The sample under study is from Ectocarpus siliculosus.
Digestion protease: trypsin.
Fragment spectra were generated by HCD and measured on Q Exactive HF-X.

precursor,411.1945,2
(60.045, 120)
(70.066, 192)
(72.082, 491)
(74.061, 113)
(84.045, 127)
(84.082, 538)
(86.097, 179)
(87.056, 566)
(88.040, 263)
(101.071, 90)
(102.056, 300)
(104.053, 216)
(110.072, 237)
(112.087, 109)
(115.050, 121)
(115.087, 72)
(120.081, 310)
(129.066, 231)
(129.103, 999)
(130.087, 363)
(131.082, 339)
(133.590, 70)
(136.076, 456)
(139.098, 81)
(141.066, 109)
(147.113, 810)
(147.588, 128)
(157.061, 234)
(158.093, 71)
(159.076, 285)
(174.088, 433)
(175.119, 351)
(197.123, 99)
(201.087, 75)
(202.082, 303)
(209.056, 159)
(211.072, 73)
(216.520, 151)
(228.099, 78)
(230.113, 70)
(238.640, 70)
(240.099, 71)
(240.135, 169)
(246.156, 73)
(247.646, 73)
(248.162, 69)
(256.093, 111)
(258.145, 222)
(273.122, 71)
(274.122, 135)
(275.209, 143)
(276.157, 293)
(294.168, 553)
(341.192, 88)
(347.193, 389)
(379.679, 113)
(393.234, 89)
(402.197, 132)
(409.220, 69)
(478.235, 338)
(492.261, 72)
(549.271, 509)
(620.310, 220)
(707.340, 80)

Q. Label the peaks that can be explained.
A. 147.113 [y1] | 276.157 [y2] | 347.193 [y3] | 478.235 [y4] | 549.271 [y5] | 620.310 [y6] | 707.340 [y7] | 202.082 [b2] | 273.122 [b3] | 129.103 [y1-18] | 130.087 [y1-17] | 258.145 [y2-18] | 256.093 [b3-17] | 87.056 [a1] | 174.088 [a2] | 402.197 [parent-18(2+)] | 230.113 [SAA internal] | 274.122 [AAM internal] | 60.045 [immonium S] | 84.045 [immonium E-18] | 84.082 [immonium K-17] | 102.056 [immonium E] | 104.053 [immonium M]

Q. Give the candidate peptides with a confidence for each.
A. NSAAMAEK (0.99)

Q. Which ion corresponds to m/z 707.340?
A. At m/z 707.340 the ion is y7, which denotes the last 7 residues (SAAMAEK), charge 1+.

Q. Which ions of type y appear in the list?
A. y1, y2, y3, y4, y5, y6 and y7.

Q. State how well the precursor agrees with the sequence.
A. That is an error of -0.6 ppm, since the calculated m/z is 411.1947.

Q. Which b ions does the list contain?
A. b2 and b3.